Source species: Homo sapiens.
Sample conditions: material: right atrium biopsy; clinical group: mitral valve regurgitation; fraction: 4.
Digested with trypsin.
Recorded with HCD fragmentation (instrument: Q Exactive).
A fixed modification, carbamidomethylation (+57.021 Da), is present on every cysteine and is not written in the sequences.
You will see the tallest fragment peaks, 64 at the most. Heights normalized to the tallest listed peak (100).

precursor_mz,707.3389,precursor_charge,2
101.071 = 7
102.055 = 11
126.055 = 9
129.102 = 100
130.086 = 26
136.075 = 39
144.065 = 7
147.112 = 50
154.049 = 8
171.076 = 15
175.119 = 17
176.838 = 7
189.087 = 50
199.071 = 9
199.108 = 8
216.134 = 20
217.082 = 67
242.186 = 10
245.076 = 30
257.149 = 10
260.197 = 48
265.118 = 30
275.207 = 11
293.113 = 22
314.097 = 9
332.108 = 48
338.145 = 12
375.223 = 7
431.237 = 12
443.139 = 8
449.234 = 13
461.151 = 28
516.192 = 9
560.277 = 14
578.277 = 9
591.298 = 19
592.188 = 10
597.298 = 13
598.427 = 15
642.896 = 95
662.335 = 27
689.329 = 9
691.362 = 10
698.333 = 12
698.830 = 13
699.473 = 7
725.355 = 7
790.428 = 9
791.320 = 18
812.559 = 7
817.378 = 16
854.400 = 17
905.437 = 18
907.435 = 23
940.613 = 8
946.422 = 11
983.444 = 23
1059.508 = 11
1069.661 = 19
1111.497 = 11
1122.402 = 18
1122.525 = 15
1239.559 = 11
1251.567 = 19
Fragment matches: 101.07: imm Q | 102.06: imm E | 171.08: a2 | 175.12: y1 | 199.07: b2 | 338.15: b3-NH3 | 431.24: y3 | 560.28: y4 | 597.30: b5 | 689.33: y5 | 698.33: p-H2O^2+ | 698.83: p-NH3^2+ | 725.36: b6 | 817.38: y6 | 854.40: b7 | 946.42: y7 | 983.44: b8 | 1059.51: y8 | 1111.50: b9 | 1239.56: b10
First choice: (-17.03)-QSRLEQEEQQR
Certainty: secure, 99%
Mods: cyclisation to pyroglutamate on the N-terminus; Molecular formula: C56H92N20O23; Precursor mass error: -0.8 ppm; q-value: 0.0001; Source protein: Mitochondrial import inner membrane translocase subunit TIM50 (TIMM50, Q3ZCQ8); Organism: Homo sapiens; Order not fixed by the main ion series: Q1-S2